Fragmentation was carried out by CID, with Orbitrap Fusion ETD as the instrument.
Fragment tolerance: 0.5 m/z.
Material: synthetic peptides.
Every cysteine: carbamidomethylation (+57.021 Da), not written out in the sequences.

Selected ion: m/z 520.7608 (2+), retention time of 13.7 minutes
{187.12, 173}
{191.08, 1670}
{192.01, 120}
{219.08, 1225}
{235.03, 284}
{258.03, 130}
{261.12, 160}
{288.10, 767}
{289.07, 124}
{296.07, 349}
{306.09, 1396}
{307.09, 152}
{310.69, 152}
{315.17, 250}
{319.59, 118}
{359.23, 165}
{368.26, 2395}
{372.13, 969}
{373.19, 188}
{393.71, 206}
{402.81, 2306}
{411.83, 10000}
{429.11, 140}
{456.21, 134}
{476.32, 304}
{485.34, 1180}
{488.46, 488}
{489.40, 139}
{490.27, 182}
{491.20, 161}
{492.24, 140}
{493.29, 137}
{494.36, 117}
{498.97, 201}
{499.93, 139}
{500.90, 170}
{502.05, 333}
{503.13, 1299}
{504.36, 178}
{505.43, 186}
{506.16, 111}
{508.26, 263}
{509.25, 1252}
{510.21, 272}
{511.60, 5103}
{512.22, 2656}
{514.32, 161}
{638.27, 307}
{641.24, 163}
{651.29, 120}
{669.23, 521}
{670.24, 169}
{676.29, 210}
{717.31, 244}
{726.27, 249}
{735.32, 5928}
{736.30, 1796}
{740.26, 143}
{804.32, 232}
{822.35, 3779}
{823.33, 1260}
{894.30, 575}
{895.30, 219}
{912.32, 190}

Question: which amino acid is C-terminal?
The residue is lysine (K).

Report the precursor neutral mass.
1039.507 Da, which is the difference m/z − 1.00728 multiplied by 2.

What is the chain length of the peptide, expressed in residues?
Residue count: 10.

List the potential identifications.
AFSPEHGPAK - 99%

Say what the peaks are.
y8++ (411.83), y7 (735.32), precursor-H2O++ (511.60), y8 (822.35), y7++ (368.26), y8-H2O++ (402.81), y7 isotope (736.30), a2 (191.08), b3 (306.09), b8 (823.33), y5 (509.25), b2 (219.08), y9++ (485.34), y4 (372.13), b3-H2O (288.10), b9 (894.30), b6 (669.23), y6 (638.27), y9-H2O++ (476.32), y5 isotope (510.21), y3 (315.17), b7 (726.27), y7-H2O (717.31), y8-H2O (804.32), b9 isotope (895.30), y4 isotope (373.19), b6 isotope (670.24)

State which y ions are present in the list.
y3, y4, y5, y6, y7, y8 and y9.

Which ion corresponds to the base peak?
The peak at m/z 411.83 comes from y8++, that is, the last 8 residues (SPEHGPAK), charge 2+.

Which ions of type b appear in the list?
b2, b3, b6, b7, b8 and b9.

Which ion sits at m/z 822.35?
Peak m/z 822.35 -> y8: the last 8 residues (SPEHGPAK), charge 1+.